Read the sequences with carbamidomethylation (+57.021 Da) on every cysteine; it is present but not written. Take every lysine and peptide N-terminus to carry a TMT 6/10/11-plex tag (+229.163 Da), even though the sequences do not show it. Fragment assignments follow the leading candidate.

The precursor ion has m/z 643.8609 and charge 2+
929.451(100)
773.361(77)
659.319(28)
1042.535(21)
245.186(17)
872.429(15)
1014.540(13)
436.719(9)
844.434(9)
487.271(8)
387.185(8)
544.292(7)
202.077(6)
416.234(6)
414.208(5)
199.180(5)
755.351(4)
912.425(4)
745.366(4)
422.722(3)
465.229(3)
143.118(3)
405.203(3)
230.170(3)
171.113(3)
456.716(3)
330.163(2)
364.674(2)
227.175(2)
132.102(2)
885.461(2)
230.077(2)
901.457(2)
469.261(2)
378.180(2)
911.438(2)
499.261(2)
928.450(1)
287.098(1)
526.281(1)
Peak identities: y1 +L at 132.102, y2 +L at 245.186, b2 +GE at 416.234, b3 +A at 487.271, b4 +G at 544.292, b5 +D at 659.319, b6 +N at 773.361, b7 +V at 872.429, b8 +G at 929.451, b9 +L at 1042.535, y2-H2O at 227.175, b3-H2O at 469.261, b4-H2O at 526.281, b6-H2O at 755.351, b8-H2O at 911.438, b8-NH3 at 912.425, a6 at 745.366, a7 at 844.434, a8 at 901.457, a9 at 1014.540, GL-CO internal at 143.118, GL internal at 171.113, DN internal at 230.077, GDN internal at 287.098, tag ion at 230.170
Proposed peptide: GEAGDNVGLLL, very strong, 99%
Modified residues: only the fixed ones
Molecular formula: C53[13C]4H96N13[15N]O19
Precursor error: -0.6 ppm
Explained intensity: 86%
Backbone bonds with an ion: 9 of 10
Neutral mass: 1285.707 Da

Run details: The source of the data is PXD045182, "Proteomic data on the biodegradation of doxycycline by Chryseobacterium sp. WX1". Material from Chryseobacterium sp. P567 was analysed. Proteins were subjected to digestion with trypsin. Note that the data were acquired on Orbitrap Exploris 480 with HCD fragmentation.